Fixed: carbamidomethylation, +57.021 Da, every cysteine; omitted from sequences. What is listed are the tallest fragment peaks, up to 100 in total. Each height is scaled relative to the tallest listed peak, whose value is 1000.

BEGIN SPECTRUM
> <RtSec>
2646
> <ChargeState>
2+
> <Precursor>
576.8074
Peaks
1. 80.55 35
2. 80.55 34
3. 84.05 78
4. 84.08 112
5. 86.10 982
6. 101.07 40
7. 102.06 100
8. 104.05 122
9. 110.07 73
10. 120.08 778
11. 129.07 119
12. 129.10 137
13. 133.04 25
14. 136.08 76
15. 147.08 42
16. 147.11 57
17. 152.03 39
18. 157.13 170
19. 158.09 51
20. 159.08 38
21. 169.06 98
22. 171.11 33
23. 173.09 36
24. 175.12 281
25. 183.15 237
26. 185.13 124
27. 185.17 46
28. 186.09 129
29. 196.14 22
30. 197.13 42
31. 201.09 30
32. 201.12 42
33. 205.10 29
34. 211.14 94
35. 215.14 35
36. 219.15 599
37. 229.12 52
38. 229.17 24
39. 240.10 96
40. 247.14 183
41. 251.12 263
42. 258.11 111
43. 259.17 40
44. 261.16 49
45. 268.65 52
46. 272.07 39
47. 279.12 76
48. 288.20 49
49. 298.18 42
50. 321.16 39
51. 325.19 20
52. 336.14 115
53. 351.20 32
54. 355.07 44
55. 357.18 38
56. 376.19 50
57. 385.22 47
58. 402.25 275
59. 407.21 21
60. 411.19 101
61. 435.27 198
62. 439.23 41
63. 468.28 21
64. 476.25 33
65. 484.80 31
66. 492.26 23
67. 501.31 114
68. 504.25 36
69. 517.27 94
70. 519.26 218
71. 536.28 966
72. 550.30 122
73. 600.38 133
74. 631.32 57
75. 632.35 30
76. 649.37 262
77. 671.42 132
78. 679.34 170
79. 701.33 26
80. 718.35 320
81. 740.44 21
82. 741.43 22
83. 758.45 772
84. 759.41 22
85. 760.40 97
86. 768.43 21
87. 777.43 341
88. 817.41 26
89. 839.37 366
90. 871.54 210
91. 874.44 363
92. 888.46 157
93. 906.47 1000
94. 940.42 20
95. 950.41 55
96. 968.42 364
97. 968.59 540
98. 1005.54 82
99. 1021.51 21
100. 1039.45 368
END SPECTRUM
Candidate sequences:
* FVEQIPTYR (0.99)
Calculated mass: 1151.5975 Da
Precursor mass error: +2.4 ppm
Intensity explained: 49%
Bonds covered: 7 of 8
Protein: Uncharacterized protein (FUT82_08440, A0A0B7GVY3)
Observed mass: 1151.600 Da
Residues whose order the peaks leave open: T7-Y8
Marked peaks: 906.47 y7 | 86.10 immonium L/I | 536.28 y4 | 120.08 immonium F | 219.15 a2 | 777.43 y6 | 175.12 y1 | 649.37 y5 | 183.15 int. IP-28 | 519.26 y4-17 | 247.14 b2 | 888.46 y7-18 | 258.11 int. EQ | 102.06 immonium E | 760.40 y6-17 | 240.10 int. EQ-18 | 211.14 int. IP | 1005.54 y8 | 84.05 immonium E-18 | 136.08 immonium Y | 229.12 int. VE | 268.65 y4^2+ | 158.09 y1-17 | 376.19 b3 | 201.12 int. VE-28 | 439.23 y3 | 101.07 immonium Q | 321.16 y2-17 | 357.18 int. VEQ | 504.25 b4 | 476.25 a4 | 632.35 y5-17 | 759.41 y6-18 | 325.19 y5^2+
Probably mixed in: MFGVSNNDIR [z=2] - 279.12 b2 | 288.20 y2 | 336.14 b3 | 517.27 y4 | 631.32 y5 | 718.35 y6 | 817.41 y7 | 874.44 y8 | 1021.51 y9

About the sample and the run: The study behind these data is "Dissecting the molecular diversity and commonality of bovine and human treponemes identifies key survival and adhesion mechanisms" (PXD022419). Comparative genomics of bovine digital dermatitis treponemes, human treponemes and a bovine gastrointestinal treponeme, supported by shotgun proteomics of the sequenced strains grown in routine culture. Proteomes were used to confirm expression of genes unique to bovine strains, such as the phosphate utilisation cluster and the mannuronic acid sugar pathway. Experimental condition: organism: Treponema phagedenis; material: cell pellet. Digested with trypsin. Spectra from Q Exactive.